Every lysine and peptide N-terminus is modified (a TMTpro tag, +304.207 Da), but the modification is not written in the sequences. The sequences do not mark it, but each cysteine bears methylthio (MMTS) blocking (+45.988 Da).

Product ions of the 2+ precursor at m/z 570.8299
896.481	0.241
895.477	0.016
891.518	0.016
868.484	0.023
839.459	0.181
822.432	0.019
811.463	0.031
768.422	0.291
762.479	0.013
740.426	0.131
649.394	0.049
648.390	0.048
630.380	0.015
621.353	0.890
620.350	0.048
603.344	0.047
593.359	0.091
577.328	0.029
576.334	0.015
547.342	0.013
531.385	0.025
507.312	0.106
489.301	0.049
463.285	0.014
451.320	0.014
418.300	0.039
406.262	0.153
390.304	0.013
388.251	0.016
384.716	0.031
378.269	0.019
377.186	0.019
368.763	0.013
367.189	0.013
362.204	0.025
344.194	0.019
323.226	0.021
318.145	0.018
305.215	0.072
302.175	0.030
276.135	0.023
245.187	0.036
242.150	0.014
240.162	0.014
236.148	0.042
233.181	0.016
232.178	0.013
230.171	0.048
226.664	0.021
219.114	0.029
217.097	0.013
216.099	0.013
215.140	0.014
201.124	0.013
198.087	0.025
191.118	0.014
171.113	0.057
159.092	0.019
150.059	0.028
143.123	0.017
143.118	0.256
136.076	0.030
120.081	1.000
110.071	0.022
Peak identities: 245.187 y2+ +IL | 406.262 b1+ +T | 507.312 b2+ +T | 621.353 b3+ +N | 768.422 b4+ +F | 839.459 b5+ +A | 896.481 b6+ +G | 489.301 b2-H2O+ | 603.344 b3-H2O+ | 822.432 b5-NH3+ | 378.269 a1+ | 593.359 a3+ | 740.426 a4+ | 811.463 a5+ | 868.484 a6+ | 143.118 int(GI-CO) | 171.113 int(GI) | 191.118 int(FA-CO) | 198.087 int(TN-H2O) | 216.099 int(TN) | 219.114 int(FA) | 242.150 int(AGI) | 276.135 int(FAG) | 120.081 imm(F) | 305.215 intact tag
Ranking:
1. TTNFAGIL	0.98
Mods: only the fixed ones
Mass error: -5.1 ppm
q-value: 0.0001
Protein match: Poly [ADP-ribose] polymerase 1 (PARP1, P09874)
Residues: 866-873
Species: Homo sapiens
Neutral mass: 1139.645 Da
Peptide ends: one end was not made by the enzyme

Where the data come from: The sample derives from Homo sapiens. Sample details: strain: LNCaP; material: nuclear lysate. Digestion protease: trypsin. The instrument in this experiment was Orbitrap Exploris 480; ions were fragmented by HCD.